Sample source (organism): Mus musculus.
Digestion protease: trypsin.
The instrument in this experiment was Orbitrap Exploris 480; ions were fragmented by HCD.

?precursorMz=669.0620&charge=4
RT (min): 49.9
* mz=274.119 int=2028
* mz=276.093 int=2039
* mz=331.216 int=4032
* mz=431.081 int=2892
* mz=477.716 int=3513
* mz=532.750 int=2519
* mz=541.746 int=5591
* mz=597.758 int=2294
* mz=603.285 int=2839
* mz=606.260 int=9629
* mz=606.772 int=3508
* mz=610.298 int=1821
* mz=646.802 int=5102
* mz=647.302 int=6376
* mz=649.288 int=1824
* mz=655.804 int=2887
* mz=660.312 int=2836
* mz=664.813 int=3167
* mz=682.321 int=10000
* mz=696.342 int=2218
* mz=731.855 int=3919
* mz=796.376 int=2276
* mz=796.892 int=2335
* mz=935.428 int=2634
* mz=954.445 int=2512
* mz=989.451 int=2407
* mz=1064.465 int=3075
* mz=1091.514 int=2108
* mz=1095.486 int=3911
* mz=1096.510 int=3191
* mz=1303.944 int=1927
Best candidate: TSVRDHEEQEVASGGPADQFSDRR [fairly confident, 90%]
Mods: none
Precursor error: +0.5 ppm
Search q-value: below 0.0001
Source protein: Protein ABHD15 (Abhd15, Q5F2F2)
Protein positions: 31-54
Measured neutral mass: 2672.219 Da
Stretches of unproven order: T1-H6, P16-D22
Peaks accounted for: y2 = 331.22 | b8^2+ = 477.72 | b9-H2O^2+ = 532.75 | b9^2+ = 541.75 | b10-NH3^2+ = 597.76 | y11^2+ = 603.29 | b10^2+ = 606.26 | y12^2+ = 646.80 | y12^2+ isotope = 647.30 | b11^2+ = 655.80 | parent-NH3^4+ = 664.81 | y13^2+ = 682.32 | b6 = 696.34 | y14^2+ = 731.86 | y15^2+ = 796.38 | y18^2+ = 989.45 | b9-H2O = 1064.47 | y9 = 1091.51